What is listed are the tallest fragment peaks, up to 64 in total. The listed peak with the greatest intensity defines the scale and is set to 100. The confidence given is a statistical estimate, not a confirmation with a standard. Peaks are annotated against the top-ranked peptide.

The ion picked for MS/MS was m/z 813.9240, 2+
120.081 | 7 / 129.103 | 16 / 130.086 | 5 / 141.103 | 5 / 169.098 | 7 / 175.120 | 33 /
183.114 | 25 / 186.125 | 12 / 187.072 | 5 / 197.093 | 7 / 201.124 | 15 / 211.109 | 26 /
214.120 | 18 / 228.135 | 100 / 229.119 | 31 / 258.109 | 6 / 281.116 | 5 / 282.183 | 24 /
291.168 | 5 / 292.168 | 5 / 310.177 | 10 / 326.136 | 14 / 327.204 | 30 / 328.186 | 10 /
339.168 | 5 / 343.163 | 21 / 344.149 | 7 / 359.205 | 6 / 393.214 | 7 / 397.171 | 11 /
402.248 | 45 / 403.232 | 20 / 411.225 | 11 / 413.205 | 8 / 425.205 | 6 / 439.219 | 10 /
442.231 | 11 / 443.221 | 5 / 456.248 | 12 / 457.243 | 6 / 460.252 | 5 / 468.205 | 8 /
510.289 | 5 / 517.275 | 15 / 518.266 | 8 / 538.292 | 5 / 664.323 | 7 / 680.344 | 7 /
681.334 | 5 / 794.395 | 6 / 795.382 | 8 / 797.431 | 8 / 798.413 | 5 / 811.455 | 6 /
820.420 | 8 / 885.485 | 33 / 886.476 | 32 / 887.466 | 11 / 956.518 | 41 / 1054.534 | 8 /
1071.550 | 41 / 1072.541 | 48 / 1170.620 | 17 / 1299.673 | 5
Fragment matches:
mz,ion
175.120,y1
402.248,y3
517.275,y4
885.485,y8
956.518,y9
1071.550,y10
1170.620,y11
1299.673,y12
228.135,b2
327.204,b3
456.248,b4
211.109,b2-NH3
310.177,b3-NH3
439.219,b4-NH3
538.292,b5-NH3
141.103,int AP-CO
169.098,int AP
183.114,int TV-H2O
186.125,int NV-CO
187.072,int DA
201.124,int TV
214.120,int NV
229.119,int VE
258.109,int DAA
326.136,int EVD-H2O
328.186,int VEV
343.163,int NVE
344.149,int EVD
413.205,int PTVD
442.231,int NVEV
Rank 1: LNVEVDAAPTVDLNR at M+1 (0.60) or LN(+0.98)VEVDAAPTVDLNR (0.30)
Source protein: Keratin, type I cuticular Ha1 (KRT31, Q15323)
Residues: 209-223

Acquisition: The sample originates from Homo sapiens. Peptides were produced with trypsin as the protease. Precursors were fragmented using HCD.